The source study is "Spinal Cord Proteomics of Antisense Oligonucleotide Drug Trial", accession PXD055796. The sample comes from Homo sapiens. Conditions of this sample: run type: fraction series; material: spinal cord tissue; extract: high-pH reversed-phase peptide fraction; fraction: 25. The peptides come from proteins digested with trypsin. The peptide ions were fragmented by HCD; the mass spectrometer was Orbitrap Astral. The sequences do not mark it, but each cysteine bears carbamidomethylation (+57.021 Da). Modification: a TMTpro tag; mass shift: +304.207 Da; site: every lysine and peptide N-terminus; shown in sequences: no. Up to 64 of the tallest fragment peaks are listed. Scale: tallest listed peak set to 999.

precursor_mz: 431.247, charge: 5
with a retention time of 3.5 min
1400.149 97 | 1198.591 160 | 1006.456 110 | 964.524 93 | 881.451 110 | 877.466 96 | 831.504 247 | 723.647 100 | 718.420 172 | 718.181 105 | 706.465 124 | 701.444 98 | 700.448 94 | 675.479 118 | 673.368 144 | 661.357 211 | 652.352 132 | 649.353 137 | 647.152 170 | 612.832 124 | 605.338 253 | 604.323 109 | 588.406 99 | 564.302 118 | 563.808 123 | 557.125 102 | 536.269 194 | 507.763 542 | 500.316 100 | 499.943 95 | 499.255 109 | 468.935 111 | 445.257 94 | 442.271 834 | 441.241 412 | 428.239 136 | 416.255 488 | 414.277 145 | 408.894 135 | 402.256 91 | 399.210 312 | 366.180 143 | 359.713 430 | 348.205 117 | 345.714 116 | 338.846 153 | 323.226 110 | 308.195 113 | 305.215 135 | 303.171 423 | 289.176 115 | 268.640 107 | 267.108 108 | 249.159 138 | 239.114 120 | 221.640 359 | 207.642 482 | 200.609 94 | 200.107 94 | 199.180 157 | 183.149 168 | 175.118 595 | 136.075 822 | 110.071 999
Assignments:
y1: 175.12
y3: 399.21
y3²⁺: 200.11
y4: 536.27
y4²⁺: 268.64
y5: 649.35
y7: 877.47
y8²⁺: 507.76
y8³⁺: 338.85
y9²⁺: 564.30
y10²⁺: 612.83
y10³⁺: 408.89
y11²⁺: 661.36
y11³⁺: 441.24
b1: 442.27
b1²⁺: 221.64
b2: 605.34
b2²⁺: 303.17
b3: 718.42
b3²⁺: 359.71
b4: 831.50
b4²⁺: 416.26
b9³⁺: 468.94
y8-NH3²⁺: 499.26
y10-NH3²⁺: 604.32
y11-H2O²⁺: 652.35
a1: 414.28
internal HE-CO: 239.11
internal HE: 267.11
internal LPP: 308.20
internal PIH: 348.21
internal PPIH: 445.26
internal PPIHEV: 673.37
imm(H): 110.07
imm(Y): 136.08
cleaved tag: 305.22
Candidates, best first:
- HYLLPPIHEVIHSHR | 99%
Modifications: only the fixed ones
Calculated mass: 2151.2026 Da
Matched intensity: 73%
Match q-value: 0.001
From protein: Hyaluronan and proteoglycan link protein 2 (HAPLN2, Q9GZV7)
Location: 35-49
Species: Homo sapiens
Neutral mass: 2151.199 Da